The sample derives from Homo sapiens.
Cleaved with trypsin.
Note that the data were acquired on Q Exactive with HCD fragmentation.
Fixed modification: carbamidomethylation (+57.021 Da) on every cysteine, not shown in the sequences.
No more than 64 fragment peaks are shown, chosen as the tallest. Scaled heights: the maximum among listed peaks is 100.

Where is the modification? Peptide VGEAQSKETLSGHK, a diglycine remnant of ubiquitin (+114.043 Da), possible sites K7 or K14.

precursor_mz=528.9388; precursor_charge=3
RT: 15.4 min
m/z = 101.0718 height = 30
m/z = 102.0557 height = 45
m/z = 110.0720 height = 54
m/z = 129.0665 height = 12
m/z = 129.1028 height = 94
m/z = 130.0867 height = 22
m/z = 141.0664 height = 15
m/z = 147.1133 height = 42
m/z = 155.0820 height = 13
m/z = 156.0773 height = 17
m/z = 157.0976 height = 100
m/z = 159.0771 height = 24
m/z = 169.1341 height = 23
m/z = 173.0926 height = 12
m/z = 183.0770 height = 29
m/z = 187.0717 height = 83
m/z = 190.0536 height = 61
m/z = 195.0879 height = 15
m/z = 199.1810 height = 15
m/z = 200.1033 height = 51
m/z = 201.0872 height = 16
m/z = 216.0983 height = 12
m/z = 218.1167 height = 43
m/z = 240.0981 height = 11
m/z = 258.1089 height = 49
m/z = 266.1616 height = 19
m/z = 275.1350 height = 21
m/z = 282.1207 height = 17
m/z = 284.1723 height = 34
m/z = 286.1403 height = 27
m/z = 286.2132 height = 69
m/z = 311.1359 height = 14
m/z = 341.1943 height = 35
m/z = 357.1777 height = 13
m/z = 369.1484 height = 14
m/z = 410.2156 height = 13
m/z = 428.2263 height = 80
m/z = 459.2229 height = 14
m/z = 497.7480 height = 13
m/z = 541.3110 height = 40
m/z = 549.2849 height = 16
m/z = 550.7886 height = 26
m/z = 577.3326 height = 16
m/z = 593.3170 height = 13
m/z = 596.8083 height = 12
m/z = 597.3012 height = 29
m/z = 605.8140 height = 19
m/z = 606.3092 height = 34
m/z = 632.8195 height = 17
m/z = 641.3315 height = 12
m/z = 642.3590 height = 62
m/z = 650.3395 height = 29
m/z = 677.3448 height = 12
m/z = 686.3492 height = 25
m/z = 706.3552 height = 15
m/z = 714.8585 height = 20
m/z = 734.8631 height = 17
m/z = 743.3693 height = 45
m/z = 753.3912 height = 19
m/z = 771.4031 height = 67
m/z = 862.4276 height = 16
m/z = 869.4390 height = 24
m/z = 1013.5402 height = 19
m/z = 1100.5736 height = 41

The site that agrees with y4 at 428.2263, y6 at 642.3590 and y7 at 771.4031 is K7 and not K14. Position of the modification: K7. Written out: VGEAQSK(+114.04)ETLSGHK.

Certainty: 99%
Peak assignments: {"101.0718": "Imm-Q", "102.0557": "Imm-E", "110.0720": "Imm-H", "129.1028": "a2", "130.0867": "y1-NH3", "147.1133": "y1", "157.0976": "b2", "159.0771": "internal GE-CO", "173.0926": "internal EA-CO", "183.0770": "internal EA-H2O", "187.0717": "internal GE", "195.0879": "internal GH", "200.1033": "internal AQ", "201.0872": "internal EA", "216.0983": "internal QS", "240.0981": "internal GEA-H2O", "258.1089": "internal GEA", "266.1616": "y2-H2O", "282.1207": "internal SGH", "284.1723": "y2", "286.1403": "b3", "341.1943": "y3", "357.1777": "b4", "410.2156": "y4-H2O", "428.2263": "y4", "459.2229": "internal SK(+114.04)E", "541.3110": "y5", "550.7886": "y9 2+", "605.8140": "y10-H2O 2+", "606.3092": "y10-NH3 2+", "641.3315": "y11-H2O 2+", "642.3590": "y6", "650.3395": "y11 2+", "714.8585": "y12 2+", "734.8631": "y13-NH3 2+", "743.3693": "y13 2+", "753.3912": "y7-H2O", "771.4031": "y7", "1013.5402": "y8", "1100.5736": "y9"}